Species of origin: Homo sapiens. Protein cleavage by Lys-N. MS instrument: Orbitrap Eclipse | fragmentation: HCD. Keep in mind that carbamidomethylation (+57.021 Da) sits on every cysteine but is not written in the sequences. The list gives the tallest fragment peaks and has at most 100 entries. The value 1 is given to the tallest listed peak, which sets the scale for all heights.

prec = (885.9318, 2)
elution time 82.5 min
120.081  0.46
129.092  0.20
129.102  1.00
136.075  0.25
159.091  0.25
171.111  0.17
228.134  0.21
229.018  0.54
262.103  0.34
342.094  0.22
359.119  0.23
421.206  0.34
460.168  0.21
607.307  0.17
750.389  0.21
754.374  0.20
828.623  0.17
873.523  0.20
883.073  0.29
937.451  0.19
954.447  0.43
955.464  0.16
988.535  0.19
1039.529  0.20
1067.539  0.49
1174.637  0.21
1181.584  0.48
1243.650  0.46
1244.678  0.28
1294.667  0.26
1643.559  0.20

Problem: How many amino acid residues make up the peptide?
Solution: Residues: 15.

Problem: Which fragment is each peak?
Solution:
- 262.103: y2+
- 607.307: b5+
- 754.374: b6+
- 954.447: b8+
- 1067.539: b9+
- 1181.584: b10+
- 1294.667: b11+
- 359.119: y3-NH3+
- 460.168: y4-NH3+
- 120.081: immonium F
- 136.075: immonium Y

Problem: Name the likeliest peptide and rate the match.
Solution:
  KYSEVFEAINITNNE | firm, 99%

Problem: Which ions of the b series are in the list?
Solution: b5, b6, b8, b9, b10 and b11.

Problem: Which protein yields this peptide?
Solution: Casein kinase II subunit alpha (CSNK2A1, P68400), residues 49 to 63; number of other genes with the same peptide: 2.

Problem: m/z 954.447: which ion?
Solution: The peak at m/z 954.447 is the ion b8+, which here means the first 8 residues (KYSEVFEA), charge 1+.